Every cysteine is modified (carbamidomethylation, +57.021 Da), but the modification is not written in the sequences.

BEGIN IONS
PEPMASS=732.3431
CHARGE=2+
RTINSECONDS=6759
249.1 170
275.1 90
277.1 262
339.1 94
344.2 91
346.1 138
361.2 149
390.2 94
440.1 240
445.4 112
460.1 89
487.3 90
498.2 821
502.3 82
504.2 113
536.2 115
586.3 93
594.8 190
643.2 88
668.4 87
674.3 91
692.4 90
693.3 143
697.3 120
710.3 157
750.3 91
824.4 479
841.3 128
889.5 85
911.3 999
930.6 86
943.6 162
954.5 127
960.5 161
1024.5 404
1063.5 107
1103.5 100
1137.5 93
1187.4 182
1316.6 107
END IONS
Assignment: FEYLSNPDHWR
ID confidence: 99%
PTMs: none | Chemical formula: C68H90N18O19 | Monoisotopic mass: 1462.6630 Da | Error: +5.9 ppm | Cleavages seen: 8 of 10 | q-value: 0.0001 | Precursor neutral mass: 1462.672 Da | Stretches of unproven order: P7-D8, W10-R11
Assigned peaks: 911.3 y7; 498.2 y3; 824.4 y6; 1024.5 y8; 277.1 b2; 440.1 b3; 1187.4 y9; 249.1 a2; 710.3 y5; 361.2 y2; 693.3 y5-17; 536.2 b4-17; 1316.6 y10; 1103.5 b9; 344.2 y2-17

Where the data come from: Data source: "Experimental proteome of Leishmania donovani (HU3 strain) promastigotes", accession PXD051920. Sample source (organism): Leishmania donovani. The sample: strain: HU3; material: promastigote cells; time: mid-logarithmic growth phase; medium: RPMI with 10% fetal bovine serum and hemin. Protease: trypsin. Measurements were performed with LTQ Orbitrap Velos as the instrument. Fragment m/z values are accurate only to about 0.5.